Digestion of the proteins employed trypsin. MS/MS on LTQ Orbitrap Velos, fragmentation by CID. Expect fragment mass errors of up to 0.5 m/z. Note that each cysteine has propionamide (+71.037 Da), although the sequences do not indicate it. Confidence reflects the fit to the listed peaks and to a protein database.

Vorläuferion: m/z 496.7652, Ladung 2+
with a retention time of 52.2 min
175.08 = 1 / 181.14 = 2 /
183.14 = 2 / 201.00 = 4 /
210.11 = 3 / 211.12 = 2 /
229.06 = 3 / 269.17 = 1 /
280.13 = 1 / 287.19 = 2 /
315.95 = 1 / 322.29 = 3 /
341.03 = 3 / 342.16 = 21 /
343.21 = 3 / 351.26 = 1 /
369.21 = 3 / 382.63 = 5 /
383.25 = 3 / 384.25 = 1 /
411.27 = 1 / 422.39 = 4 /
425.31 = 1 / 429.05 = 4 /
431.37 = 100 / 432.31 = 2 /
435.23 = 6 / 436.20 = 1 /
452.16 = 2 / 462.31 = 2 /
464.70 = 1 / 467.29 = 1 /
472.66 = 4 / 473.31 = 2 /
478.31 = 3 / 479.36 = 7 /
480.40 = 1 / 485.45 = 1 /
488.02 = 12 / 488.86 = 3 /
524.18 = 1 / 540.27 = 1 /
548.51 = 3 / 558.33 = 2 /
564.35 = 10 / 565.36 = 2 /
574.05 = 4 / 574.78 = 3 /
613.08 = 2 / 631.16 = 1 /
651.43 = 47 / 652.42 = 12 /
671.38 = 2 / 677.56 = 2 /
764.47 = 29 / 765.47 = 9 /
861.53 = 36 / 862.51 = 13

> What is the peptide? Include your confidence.
MPISEIFR (prob. 99%)

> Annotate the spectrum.
a2 (201.00), b2 (229.06), y2 (322.29), b3 (342.16), y7++ (431.37), y3 (435.23), y3 M+1 (436.20), prec-H2O++ (488.02), b5 (558.33), y4 (564.35), y4 M+1 (565.36), y5 (651.43), y5 M+1 (652.42), y6 (764.47), y6 M+1 (765.47), y7 (861.53), y7 M+1 (862.51)

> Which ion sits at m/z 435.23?
You are looking at y3 at m/z 435.23, which corresponds to the last 3 residues (IFR), charge 1+.

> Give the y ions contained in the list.
y2, y3, y4, y5, y6 and y7.